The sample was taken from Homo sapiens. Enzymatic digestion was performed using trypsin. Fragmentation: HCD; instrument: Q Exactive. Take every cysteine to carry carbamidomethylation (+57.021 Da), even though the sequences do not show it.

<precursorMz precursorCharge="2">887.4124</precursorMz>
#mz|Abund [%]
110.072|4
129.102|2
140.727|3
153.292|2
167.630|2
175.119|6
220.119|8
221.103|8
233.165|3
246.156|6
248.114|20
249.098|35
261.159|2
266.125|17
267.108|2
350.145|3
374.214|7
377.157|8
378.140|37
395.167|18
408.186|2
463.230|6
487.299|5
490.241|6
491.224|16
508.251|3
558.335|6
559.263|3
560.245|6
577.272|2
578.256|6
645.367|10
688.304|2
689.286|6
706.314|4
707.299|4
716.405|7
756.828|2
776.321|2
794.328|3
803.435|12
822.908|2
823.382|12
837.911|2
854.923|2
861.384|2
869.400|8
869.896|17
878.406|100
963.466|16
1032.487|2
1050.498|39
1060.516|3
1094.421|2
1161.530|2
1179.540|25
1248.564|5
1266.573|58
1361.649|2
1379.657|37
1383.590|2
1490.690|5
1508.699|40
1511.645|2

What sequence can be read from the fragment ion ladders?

The precursor sits at m/z 887.4124 with charge 2+, so the neutral mass is 1772.810 Da.

In the y series, reading runs from the C-terminus and begins at water plus a proton (19.018):
y1 175.119: +156.101 = R
y2 246.156: +71.037 = A
y3 374.214: +128.058 = Q
y4 487.299: +113.085 = L/I
y5 558.335: +71.036 = A
y6 645.367: +87.032 = S
y7 716.405: +71.038 = A
y8 803.435: +87.030 = S
y9 963.466: +160.031 = C(+57.02)
y10 1050.498: +87.032 = S
y11 1179.540: +129.042 = E
y12 1266.573: +87.033 = S
y13 1379.657: +113.084 = L/I
y14 1508.699: +129.042 = E
Remainder from the last y ion to MH+: 265.12 = perhaps H + Q (order unknown)

For the b series, read from the N-terminus and start from a proton (1.007):
b2 266.125: +265.118 = perhaps H + Q (order unknown)
b3 395.167: +129.042 = E
b4 508.251: +113.084 = L/I

These steps get as far as <265.118>ELSESCSASALQAR, leaving the gaps open. Read L as L or I.

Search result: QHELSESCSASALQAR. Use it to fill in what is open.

Gap 265.118 -> QH (265.117)
Calculated mass 1772.811 Da; observed 1772.810 Da.

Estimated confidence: 99%
Peak labels:
* 110.07 = H immonium
* 175.12 = y1
* 246.16 = y2
* 248.11 = b2-H2O
* 249.10 = b2-NH3
* 266.13 = b2
* 267.11 = int(HE)
* 374.21 = y3
* 377.16 = b3-H2O
* 378.14 = b3-NH3
* 395.17 = b3
* 487.30 = y4
* 490.24 = b4-H2O
* 491.22 = b4-NH3
* 508.25 = b4
* 558.34 = y5
* 577.27 = b5-H2O
* 578.26 = b5-NH3
* 645.37 = y6
* 706.31 = b6-H2O
* 707.30 = b6-NH3
* 716.41 = y7
* 794.33 = b7-NH3
* 803.44 = y8
* 823.38 = y15^2
* 878.41 = prec-H2O^2
* 963.47 = y9
* 1032.49 = y10-H2O
* 1050.50 = y10
* 1161.53 = y11-H2O
* 1179.54 = y11
* 1248.56 = y12-H2O
* 1266.57 = y12
* 1361.65 = y13-H2O
* 1379.66 = y13
* 1383.59 = b13-NH3
* 1490.69 = y14-H2O
* 1508.70 = y14
* 1511.65 = b14-NH3